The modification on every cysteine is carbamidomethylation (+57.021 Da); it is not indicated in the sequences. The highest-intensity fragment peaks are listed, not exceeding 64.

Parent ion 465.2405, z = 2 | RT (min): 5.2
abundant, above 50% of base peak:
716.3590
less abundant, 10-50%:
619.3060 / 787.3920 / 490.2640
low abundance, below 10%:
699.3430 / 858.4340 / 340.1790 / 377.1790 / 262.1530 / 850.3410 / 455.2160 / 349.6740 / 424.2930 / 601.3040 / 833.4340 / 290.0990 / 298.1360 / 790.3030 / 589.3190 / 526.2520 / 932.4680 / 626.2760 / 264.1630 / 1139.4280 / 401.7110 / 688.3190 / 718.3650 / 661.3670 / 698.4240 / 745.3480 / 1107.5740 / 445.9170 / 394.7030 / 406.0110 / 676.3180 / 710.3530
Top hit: AAAPELDSR, 99%
Modifications: none
Calculated mass: 928.4614 Da
Precursor mass error: +5.4 ppm
Intensity explained: 80%
Bond coverage: 7 of 8
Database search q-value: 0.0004
Identified fragments: 262.1530 is y2 | 377.1790 is y3 | 490.2640 is y4 | 619.3060 is y5 | 716.3590 is y6 | 787.3920 is y7 | 858.4340 is y8 | 349.6740 is y6-H2O^2 | 455.2160 is internal PELD

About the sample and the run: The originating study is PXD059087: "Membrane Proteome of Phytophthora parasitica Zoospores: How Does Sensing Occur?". The analysed material came from Phytophthora nicotianae. The sample: material: zoospore flagella membrane fraction; time: zoospore stage; medium: V8 liquid medium, then 2% water agar for 7 days, zoospores released in water; extract: membrane-enriched (Mem-PER), SDS-PAGE gel band in-gel tryptic digest. Digestion of the proteins employed trypsin. Spectrometer: timsTOF Pro.